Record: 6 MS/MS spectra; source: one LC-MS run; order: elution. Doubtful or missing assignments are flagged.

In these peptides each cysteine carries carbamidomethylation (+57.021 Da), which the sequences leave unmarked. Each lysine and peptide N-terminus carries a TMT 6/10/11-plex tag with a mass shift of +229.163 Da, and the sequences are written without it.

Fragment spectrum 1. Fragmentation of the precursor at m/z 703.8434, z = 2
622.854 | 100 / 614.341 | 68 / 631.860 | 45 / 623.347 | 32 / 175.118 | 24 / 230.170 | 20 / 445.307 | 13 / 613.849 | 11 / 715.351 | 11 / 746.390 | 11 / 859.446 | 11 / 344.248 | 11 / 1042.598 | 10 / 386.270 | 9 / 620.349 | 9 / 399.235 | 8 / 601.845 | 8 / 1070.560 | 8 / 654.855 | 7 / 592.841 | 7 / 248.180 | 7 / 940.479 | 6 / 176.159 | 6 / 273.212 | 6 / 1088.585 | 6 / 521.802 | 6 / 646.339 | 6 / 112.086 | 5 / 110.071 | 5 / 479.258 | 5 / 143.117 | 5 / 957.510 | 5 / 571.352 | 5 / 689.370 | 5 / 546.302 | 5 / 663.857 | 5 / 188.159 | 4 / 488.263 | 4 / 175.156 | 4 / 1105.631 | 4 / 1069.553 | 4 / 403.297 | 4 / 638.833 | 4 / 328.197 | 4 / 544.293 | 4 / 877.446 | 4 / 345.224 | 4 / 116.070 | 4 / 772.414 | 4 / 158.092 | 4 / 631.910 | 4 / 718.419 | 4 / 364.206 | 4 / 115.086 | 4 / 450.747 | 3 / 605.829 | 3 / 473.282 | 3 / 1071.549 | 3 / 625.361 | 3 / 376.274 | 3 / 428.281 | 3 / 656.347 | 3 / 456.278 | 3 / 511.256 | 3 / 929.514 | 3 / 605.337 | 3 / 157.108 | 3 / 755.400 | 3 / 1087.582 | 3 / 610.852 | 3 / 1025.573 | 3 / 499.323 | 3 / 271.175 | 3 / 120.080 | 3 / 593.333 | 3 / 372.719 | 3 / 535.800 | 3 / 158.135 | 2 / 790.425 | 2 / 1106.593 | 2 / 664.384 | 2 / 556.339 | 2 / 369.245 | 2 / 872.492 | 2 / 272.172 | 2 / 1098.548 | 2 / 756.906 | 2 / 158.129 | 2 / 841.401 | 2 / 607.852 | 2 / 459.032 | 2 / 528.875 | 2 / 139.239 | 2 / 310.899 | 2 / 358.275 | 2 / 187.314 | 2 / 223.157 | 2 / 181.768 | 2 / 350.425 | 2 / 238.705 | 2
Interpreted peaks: imm(R-NH3) (112.09); imm(F) (120.08); y1-H2O (157.11); y1-NH3 (158.09); y1 (175.12); cleaved tag (230.17); y2-NH3 (271.18); y3-NH3 (328.20); y3 (345.22); a1 (358.28); b1 (386.27); a2 (445.31); b2-NH3 (456.28); y4 (473.28); b7-H3PO4(2+) (511.26); b3-CH4SO (556.34); parent-H3PO4(2+) (654.86)
Proposed peptide: RSM[Oxidation]S[Phospho]FQGIR [strong]
Precursor error: -1.3 ppm
Cleavages seen: 4 of 8
Precursor neutral mass: 1405.672 Da

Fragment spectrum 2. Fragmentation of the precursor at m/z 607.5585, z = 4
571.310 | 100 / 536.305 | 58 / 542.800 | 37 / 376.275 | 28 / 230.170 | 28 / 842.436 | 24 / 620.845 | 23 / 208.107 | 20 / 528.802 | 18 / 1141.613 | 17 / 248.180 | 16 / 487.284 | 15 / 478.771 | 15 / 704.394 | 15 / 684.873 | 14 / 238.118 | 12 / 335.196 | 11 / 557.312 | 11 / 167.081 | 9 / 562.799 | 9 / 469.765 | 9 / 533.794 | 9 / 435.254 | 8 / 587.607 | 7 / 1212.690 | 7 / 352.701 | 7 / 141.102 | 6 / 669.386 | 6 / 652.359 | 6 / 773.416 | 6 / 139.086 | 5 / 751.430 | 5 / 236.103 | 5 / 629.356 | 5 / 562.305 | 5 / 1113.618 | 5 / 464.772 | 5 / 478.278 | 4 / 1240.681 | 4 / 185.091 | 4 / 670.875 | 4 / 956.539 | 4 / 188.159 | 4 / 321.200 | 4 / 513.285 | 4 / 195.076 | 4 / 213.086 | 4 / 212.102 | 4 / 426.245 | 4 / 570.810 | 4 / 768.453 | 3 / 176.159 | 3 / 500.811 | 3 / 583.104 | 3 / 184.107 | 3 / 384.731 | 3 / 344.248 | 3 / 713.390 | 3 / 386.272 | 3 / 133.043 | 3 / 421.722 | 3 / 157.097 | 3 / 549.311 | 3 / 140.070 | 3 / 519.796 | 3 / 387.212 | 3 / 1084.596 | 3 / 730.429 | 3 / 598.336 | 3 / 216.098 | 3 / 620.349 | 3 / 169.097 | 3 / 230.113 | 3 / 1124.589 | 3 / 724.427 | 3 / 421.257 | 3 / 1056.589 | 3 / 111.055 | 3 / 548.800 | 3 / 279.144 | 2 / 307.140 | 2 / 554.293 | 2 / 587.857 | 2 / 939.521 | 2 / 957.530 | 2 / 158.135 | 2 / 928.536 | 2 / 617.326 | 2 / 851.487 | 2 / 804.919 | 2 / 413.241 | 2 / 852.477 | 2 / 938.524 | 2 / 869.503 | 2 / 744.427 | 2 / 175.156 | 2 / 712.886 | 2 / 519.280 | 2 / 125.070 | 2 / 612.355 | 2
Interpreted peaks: imm(C(cam)) (133.04); internal PA-CO (141.10); internal GV (157.10); internal PA (169.10); internal QT-H2O (212.10); internal SQ (216.10); internal QT (230.11); cleaved tag (230.17); b4(2+) (335.20); y4(2+) (352.70); y1 (376.28); b5(2+) (384.73); b1 (386.27); y5-H3PO4(2+) (387.21); b6-H2O(2+) (426.25); b6(2+) (435.25); b7-H2O(2+) (469.77); b7(2+) (478.77); y2-NH3 (519.28); b8-H2O(2+) (533.79); y2 (536.31); b8(2+) (542.80); b9-H2O(2+) (562.31); b9-NH3(2+) (562.80); b9(2+) (571.31); b10(2+) (620.85); b4-NH3 (652.36); b4 (669.39); b11(2+) (684.87); y4 (704.39); b5-NH3 (751.43); b5 (768.45); y5-H3PO4 (773.42); b6-H2O (851.49); b6-NH3 (852.48); b6 (869.50); a7 (928.54); b7-H2O (938.52); b7-H2O iso1 (939.52); b7 (956.54); b8 (1084.60); a9 (1113.62); b9-NH3 (1124.59); b9 (1141.61); a10 (1212.69); b10 (1240.68)
Proposed peptide: RGPEVTSQGVQTSS[Phospho]PACK [strong]
Precursor error: +0.8 ppm
Cleavages seen: 12 of 17
Precursor neutral mass: 2426.205 Da

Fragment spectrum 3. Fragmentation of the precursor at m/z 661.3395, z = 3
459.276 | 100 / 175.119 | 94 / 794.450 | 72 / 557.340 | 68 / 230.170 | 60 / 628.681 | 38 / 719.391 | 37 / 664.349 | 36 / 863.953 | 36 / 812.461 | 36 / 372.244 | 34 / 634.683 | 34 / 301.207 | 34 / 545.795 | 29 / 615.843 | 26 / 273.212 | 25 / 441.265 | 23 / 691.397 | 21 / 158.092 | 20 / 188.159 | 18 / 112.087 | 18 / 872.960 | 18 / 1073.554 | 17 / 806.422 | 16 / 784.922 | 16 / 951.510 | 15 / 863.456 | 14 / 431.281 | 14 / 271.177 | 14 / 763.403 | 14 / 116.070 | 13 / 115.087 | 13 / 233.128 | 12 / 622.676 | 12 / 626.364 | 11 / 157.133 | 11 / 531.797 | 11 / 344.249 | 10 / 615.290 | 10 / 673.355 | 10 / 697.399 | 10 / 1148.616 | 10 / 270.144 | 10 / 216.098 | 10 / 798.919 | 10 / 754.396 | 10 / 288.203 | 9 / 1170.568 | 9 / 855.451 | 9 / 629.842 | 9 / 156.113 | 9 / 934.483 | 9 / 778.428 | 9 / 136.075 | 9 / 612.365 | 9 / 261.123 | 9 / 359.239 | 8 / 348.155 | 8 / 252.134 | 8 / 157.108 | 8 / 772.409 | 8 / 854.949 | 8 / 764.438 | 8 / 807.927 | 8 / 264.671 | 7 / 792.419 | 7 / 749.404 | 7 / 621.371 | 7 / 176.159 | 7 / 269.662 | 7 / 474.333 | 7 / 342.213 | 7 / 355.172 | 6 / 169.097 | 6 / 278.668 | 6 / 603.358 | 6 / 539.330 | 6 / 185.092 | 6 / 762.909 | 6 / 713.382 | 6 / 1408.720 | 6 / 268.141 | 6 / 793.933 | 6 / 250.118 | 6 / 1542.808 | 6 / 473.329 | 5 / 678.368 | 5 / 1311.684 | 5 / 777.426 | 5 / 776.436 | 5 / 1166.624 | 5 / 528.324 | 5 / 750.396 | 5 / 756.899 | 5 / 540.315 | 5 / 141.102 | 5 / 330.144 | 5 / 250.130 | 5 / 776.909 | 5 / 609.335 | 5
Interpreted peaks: imm(R-NH3) (112.09); imm(Y) (136.08); internal PA-CO (141.10); y1-H2O (157.11); y1-NH3 (158.09); internal PA (169.10); y1 (175.12); internal SP (185.09); internal SQ (216.10); cleaved tag (230.17); internal PY-CO (233.13); internal PTA-H2O (252.13); internal PY (261.12); internal PTA (270.14); y2-NH3 (271.18); a1 (273.21); y2 (288.20); b1 (301.21); internal SPY-H2O (330.14); y3-NH3 (342.21); a2 (344.25); internal SPY (348.16); y3 (359.24); b2 (372.24); a3 (431.28); b3-H2O (441.27); b3 (459.28); y5-H2O (539.33); y5-NH3 (540.32); b8(2+) (545.80); y5 (557.34); y6-H3PO4 (626.36); parent-H3PO4(3+) (628.68); b10(2+) (629.84); b11-H3PO4(2+) (664.35); a5 (691.40); y7-H3PO4 (697.40); y13-H3PO4(2+) (713.38); b5 (719.39); y14-H3PO4(2+) (756.90); b13-H3PO4(2+) (763.40); a6 (778.43); y15-H3PO4(2+) (792.42); y8-H3PO4 (794.45); b14-H3PO4(2+) (798.92); b6 (806.42); b7 (934.48); b8-NH3 (1073.55)
Proposed peptide: AASPYSQRPAS[Phospho]PTAIR [very strong]
Precursor error: -0.9 ppm
Cleavages seen: 12 of 15
Precursor neutral mass: 1980.997 Da

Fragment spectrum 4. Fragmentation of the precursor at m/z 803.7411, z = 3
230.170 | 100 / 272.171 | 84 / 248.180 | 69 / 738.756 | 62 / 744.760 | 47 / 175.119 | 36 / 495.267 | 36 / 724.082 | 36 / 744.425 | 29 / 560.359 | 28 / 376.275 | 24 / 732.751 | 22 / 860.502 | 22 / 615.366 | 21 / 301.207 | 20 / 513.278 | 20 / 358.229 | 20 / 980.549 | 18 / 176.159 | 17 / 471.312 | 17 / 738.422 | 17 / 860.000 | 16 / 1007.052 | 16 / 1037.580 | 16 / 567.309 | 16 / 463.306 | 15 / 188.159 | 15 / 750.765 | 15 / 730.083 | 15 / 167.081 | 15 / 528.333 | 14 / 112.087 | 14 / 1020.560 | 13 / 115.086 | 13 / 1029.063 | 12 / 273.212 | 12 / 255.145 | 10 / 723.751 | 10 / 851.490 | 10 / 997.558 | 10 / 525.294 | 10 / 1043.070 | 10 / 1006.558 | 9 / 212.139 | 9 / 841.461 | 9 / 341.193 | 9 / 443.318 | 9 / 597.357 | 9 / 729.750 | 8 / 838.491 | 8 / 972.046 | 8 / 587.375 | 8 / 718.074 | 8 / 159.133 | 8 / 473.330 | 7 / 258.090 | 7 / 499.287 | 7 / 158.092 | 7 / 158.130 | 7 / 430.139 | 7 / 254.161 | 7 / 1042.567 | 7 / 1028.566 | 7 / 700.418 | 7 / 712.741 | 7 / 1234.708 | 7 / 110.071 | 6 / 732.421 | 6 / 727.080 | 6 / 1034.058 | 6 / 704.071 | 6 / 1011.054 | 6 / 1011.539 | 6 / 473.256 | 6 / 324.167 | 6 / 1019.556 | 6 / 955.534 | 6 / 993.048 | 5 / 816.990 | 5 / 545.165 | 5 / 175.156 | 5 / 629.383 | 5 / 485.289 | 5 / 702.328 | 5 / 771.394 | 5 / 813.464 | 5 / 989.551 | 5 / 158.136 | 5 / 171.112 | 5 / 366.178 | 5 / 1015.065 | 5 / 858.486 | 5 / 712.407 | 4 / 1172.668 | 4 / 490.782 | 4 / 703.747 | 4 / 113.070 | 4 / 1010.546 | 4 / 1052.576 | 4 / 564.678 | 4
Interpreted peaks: imm(R-NH3) (112.09); y1-NH3 (158.09); y1 (175.12); cleaved tag (230.17); y2-H2O (254.16); y2-NH3 (255.15); y2 (272.17); a1 (273.21); b1 (301.21); y3-H3PO4 (341.19); b2 (358.23); a3 (443.32); b3 (471.31); y5-H3PO4 (495.27); b8(2+) (499.29); b4 (528.33); b5-H2O (597.36); b5 (615.37); a7 (813.46); b7 (841.46); b13-H3PO4(2+) (860.00); b13-H3PO4(2+) iso1 (860.50); b8 (997.56)
Proposed peptide: AGLGSPERPPKTS[Phospho]PGS[Phospho]PR [strong]
Precursor error: -0.2 ppm
Cleavages seen: 9 of 17
Precursor neutral mass: 2408.201 Da

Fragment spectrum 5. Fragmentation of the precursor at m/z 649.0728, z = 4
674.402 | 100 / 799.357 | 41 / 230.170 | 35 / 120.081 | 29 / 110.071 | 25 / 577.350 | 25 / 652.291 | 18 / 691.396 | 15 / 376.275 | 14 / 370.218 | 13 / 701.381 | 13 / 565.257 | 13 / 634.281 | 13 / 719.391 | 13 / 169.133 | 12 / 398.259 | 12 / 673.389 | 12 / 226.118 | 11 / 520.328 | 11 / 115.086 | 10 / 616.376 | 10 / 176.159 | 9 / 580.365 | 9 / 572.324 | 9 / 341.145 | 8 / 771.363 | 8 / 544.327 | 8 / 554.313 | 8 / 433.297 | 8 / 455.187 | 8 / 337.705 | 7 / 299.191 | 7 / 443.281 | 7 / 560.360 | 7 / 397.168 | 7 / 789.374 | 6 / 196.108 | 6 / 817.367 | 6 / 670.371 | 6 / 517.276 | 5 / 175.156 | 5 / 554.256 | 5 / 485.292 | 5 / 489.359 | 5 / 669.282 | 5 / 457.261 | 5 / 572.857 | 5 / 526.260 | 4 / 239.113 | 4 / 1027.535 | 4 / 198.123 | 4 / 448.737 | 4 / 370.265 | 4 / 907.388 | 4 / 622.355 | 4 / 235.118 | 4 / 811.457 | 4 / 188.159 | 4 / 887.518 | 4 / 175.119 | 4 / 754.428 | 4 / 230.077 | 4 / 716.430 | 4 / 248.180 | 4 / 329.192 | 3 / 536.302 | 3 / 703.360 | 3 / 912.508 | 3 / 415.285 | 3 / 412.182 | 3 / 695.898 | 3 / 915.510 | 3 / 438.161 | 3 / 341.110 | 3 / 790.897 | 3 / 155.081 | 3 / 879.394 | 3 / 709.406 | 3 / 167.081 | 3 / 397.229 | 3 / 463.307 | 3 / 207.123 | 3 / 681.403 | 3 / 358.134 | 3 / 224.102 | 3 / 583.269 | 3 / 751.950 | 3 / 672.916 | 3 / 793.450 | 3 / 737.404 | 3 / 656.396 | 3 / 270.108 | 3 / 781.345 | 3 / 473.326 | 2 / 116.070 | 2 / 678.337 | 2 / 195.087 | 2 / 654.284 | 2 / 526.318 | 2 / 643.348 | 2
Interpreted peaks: imm(H) (110.07); imm(F) (120.08); internal PG (155.08); internal PQ-CO (198.12); internal HP-CO (207.12); internal PQ (226.12); internal DN (230.08); cleaved tag (230.17); internal HP (235.12); internal TH (239.11); y5-NH3(2+) (329.19); y5(2+) (337.71); internal PQD (341.15); internal QDN (358.13); y1 (376.28); b1 (397.17); y6-H2O(2+) (397.23); b2-H3PO4 (398.26); y2-H2O (415.29); y2 (433.30); internal PQDN (455.19); b3-H3PO4 (485.29); y3 (520.33); internal PQDNV (554.26); b3-H2O (565.26); b4-H3PO4 (572.32); y4 (577.35); b3 (583.27); b4-H2O (652.29); y5-H2O (656.40); internal PQDNVD (669.28); y5 (674.40); y11(2+) (678.34); b5-H3PO4 (719.39); a5 (789.37); y13(2+) (790.90); y6-H2O (793.45); b5-H2O (799.36); y6 (811.46); b5 (817.37); y7 (912.51); b7-H3PO4 (915.51); y8 (1027.54)
Proposed peptide: S[Phospho]VSSFPVPQDNVDTHPGSGK [very strong]
Precursor error: -0.2 ppm
Cleavages seen: 13 of 19
Precursor neutral mass: 2592.262 Da

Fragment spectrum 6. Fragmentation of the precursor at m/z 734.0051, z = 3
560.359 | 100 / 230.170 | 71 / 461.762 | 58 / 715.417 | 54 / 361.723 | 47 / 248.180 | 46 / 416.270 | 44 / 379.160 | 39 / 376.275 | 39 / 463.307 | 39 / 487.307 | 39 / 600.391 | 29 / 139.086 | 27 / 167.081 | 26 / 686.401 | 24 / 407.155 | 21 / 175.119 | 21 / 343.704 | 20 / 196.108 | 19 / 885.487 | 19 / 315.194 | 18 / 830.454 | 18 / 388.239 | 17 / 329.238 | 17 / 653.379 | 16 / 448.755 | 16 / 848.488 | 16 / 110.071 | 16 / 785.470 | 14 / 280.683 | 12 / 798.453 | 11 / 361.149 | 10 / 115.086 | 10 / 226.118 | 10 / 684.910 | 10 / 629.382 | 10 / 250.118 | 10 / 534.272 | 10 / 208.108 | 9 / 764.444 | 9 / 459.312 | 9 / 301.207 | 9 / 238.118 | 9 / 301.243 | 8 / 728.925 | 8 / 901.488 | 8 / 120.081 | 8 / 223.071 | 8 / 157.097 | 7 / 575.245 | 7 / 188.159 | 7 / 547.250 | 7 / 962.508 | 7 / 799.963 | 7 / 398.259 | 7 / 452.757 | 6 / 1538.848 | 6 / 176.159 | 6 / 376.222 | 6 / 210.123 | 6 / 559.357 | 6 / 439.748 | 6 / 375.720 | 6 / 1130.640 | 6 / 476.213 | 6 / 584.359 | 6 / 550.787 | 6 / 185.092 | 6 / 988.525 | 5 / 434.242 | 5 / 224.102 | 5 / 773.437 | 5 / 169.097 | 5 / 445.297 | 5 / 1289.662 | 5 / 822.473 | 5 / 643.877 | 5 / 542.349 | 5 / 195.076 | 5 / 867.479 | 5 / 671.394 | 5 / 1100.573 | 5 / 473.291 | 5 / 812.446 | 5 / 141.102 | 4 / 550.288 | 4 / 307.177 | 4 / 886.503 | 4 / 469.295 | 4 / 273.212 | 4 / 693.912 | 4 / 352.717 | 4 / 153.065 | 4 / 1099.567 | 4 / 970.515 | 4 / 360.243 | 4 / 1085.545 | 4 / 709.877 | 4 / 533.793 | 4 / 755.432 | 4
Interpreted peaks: cleaved tag (230.17); a1 (273.21); y3(2+) (280.68); b1 (301.21); y4-H3PO4(2+) (315.19); y5-H3PO4(2+) (343.70); a2 (360.24); y1 (376.28); b2 (388.24); y2-H2O (445.30); a3 (459.31); y2 (463.31); b3-H2O (469.30); b3 (487.31); y3-H2O (542.35); y3 (560.36); b4 (600.39); y4-H3PO4 (629.38); y5-H3PO4 (686.40); b5 (715.42); y6-H3PO4 (773.44); b6-H2O (798.45); y7-H3PO4 (830.45); b7-H3PO4 (885.49); y8-H3PO4 (901.49); y9-H3PO4 (988.53)
Proposed peptide: ASVLDTS[Phospho]MSAGSGS[Phospho]PSK [weak]; ASVLDT[Phospho]SMSAGSGS[Phospho]PSK [very weak]
Positional isomers that this scan does not fully resolve.
Precursor neutral mass: 2198.993 Da

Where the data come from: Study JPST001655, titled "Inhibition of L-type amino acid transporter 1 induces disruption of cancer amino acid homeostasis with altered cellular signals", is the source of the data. Species of origin: Homo sapiens. The sample: material: biliary tract cancer cells; strain: KKU-100; time: 30 min; extract: Fe(III)-IMAC phosphopeptide enrichment. Proteins were subjected to digestion with trypsin. The data come from Q Exactive.